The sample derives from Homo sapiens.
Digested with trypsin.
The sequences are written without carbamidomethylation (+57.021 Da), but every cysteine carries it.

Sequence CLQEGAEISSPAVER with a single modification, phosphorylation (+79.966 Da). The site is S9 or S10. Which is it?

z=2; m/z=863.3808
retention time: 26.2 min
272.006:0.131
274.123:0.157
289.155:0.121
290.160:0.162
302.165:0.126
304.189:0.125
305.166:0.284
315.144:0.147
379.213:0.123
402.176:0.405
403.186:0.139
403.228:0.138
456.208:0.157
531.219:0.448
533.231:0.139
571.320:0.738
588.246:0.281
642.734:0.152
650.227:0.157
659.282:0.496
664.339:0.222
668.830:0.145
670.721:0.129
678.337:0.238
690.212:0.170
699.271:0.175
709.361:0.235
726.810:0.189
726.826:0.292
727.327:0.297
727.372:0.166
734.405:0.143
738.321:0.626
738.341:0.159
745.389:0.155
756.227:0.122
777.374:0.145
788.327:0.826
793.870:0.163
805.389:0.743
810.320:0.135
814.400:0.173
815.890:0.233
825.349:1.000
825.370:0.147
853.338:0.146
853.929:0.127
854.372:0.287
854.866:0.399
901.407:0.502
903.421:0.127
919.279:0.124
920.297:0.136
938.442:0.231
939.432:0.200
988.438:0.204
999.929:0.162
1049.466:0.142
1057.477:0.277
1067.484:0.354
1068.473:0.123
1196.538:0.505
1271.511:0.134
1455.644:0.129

Assigned site S10: CLQEGAEISS[Phospho]PAVER. Agreement with y6 at 738.321 and b9 at 988.438 is found for S10 but not for S9.

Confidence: confident
What each peak is: 274.123 [b2], 402.176 [b3], 403.228 [y3], 531.219 [b4], 571.320 [y5], 588.246 [b5], 659.282 [b6], 726.826 [y13(2+)], 727.327 [y13(2+) 13C], 727.372 [y7-98], 738.321 [y6], 788.327 [b7], 814.400 [precursor-98(2+)], 825.349 [y7], 854.372 [precursor-18(2+)], 854.866 [precursor-17(2+)], 901.407 [b8], 938.442 [y8], 988.438 [b9], 1049.466 [y9-18], 1057.477 [b10-98], 1067.484 [y9]